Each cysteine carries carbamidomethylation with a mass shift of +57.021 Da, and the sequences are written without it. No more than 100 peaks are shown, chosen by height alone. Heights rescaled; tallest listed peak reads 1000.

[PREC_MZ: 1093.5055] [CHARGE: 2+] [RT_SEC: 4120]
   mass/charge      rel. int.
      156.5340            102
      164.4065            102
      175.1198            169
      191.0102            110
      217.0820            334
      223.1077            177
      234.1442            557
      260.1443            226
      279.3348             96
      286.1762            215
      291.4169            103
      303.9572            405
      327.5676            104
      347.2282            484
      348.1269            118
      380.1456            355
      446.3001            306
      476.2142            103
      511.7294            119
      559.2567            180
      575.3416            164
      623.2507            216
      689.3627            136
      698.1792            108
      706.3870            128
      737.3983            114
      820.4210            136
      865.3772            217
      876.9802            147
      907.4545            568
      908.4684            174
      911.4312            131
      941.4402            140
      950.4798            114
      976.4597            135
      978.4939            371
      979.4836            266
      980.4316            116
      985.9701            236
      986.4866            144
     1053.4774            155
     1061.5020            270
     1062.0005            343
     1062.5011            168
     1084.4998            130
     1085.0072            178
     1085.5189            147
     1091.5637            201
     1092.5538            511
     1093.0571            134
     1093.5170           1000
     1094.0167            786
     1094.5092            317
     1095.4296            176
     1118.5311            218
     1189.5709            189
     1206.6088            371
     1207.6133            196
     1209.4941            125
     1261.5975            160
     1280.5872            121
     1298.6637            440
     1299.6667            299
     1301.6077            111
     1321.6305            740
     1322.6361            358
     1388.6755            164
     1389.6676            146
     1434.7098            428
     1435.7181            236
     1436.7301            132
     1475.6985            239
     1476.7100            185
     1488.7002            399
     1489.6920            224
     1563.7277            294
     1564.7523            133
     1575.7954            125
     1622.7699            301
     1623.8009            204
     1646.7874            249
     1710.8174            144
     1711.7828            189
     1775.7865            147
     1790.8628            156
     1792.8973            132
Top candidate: SEMKM[+15.9949]EIDDLASNMEVISK
Confidence in the match: confident, 99%
Modifications: oxidation on M5; Formula: C89H152N22O35S3; Calculated mass: 2184.9953 Da; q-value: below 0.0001
Annotated peaks: 217.0820 -> b2, 234.1442 -> y2, 260.1443 -> internal-MK, 347.2282 -> y3, 348.1269 -> b3, 446.3001 -> y4, 476.2142 -> b4, 559.2567 -> b5-CH4SO, 575.3416 -> y5, 623.2507 -> b5, 689.3627 -> y6-NH3, 706.3870 -> y6, 820.4210 -> y7, 865.3772 -> b7, 907.4545 -> y8, 911.4312 -> y16-NH3(2+), 976.4597 -> y17-H2O(2+), 978.4939 -> y9, 1061.5020 -> p-CH4SO(2+), 1062.0005 -> p-CH4SO(2+) isotope, 1062.5011 -> p-CH4SO(2+) 2nd isotope, 1084.4998 -> p-H2O(2+), 1085.0072 -> p-H2O(2+) isotope, 1091.5637 -> y10, 1095.4296 -> b9, 1189.5709 -> y11-NH3, 1206.6088 -> y11, 1207.6133 -> y11 isotope, 1321.6305 -> y12, 1322.6361 -> y12 isotope, 1434.7098 -> y13, 1435.7181 -> y13 isotope, 1436.7301 -> y13 2nd isotope, 1646.7874 -> y15-CH4SO, 1775.7865 -> b16-CH4SO

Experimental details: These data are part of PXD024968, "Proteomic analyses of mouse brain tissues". Organism of origin: Mus musculus. The protease here was trypsin. MS instrument: Q Exactive HF | fragmentation: HCD.